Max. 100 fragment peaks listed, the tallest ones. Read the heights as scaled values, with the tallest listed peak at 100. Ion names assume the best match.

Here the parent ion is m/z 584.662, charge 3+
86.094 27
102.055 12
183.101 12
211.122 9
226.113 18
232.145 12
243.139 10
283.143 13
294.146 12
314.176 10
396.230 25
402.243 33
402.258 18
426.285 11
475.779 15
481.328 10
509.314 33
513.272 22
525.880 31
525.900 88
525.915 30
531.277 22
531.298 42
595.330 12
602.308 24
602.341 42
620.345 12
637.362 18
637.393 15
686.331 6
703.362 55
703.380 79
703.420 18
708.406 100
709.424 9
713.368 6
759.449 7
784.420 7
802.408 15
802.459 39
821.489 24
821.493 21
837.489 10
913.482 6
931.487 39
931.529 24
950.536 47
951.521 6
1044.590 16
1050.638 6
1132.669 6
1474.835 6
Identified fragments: {"imm(L/I)": 86.094, "imm(E)": 102.055, "y_2": 232.145, "b_3": 283.143, "internal AIE": 314.176, "b_4": 396.230, "y_4": 402.243, "b_5": 509.314, "y_5-H2O": 513.272, "y_5": 531.298, "b_6-NH3": 620.345, "b_6": 637.362, "y_7": 703.380, "b_7": 708.406, "y_8-H2O": 784.420, "y_8": 802.459, "b_8": 821.489, "y_9-H2O": 913.482, "y_9": 931.487, "b_9": 950.536, "y_10": 1044.590}
Putative IDs:
1. PQGIIQAIEVTAEGIGR: 99%
Chemical formula: C76H130N22O25; Theoretical neutral mass: 1750.9577 Da; Cleavages seen: 11 of 16; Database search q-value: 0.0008; Organism: Escherichia coli; Specificity: one end was not made by the enzyme; Residues whose order the peaks leave open: P1-G3, T11-A12, G14-I15, G16-R17

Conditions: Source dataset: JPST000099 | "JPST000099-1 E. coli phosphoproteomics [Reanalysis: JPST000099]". The sample material stems from Escherichia coli. Recorded for this sample: extract: phosphopeptide enrichment. The protease used was trypsin. Data were collected on TripleTOF 5600.